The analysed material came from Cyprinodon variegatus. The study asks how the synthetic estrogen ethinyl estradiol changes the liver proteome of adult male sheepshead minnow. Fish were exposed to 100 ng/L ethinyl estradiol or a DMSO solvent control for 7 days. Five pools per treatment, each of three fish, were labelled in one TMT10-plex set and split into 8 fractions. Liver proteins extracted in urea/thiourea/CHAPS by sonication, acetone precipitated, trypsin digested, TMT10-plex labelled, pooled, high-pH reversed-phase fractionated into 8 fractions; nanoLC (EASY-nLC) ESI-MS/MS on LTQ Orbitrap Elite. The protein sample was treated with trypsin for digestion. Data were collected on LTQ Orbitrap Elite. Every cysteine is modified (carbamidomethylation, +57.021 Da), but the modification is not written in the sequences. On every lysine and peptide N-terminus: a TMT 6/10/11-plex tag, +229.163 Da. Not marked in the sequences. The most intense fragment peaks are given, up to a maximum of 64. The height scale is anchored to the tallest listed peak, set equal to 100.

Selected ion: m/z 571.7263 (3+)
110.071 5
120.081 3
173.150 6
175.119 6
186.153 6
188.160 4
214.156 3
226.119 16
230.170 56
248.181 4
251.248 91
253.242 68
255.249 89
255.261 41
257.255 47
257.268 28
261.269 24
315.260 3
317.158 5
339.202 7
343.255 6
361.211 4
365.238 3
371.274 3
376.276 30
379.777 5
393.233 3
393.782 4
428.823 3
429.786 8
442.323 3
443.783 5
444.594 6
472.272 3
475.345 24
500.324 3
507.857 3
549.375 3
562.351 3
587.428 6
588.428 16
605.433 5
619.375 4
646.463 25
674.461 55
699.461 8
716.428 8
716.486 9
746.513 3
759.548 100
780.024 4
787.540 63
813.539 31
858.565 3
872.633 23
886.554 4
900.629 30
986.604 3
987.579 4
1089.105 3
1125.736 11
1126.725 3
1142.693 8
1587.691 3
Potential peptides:
1) KSIIPQIVK, secure
Modified residues: only the fixed ones | Chemical formula: C72[13C]12H148N15[15N]3O18 | Error: +2.2 ppm | Intensity explained: 46% | Source protein: L-lactate dehydrogenase (A0A3Q2GQM8) | Neutral mass: 1712.157 Da
Peak identities: cleaved tag at 230.170, internal IPQ at 339.202, y(1) at 376.276, y(2) at 475.345, b(1) at 587.428, y(3) at 588.428, a(2) at 646.463, b(2) at 674.461, y(4)-NH3 at 699.461, y(4) at 716.486, a(3) at 759.548, b(3) at 787.540, y(5) at 813.539, a(4) at 872.633, b(4) at 900.629, b(6) at 1125.736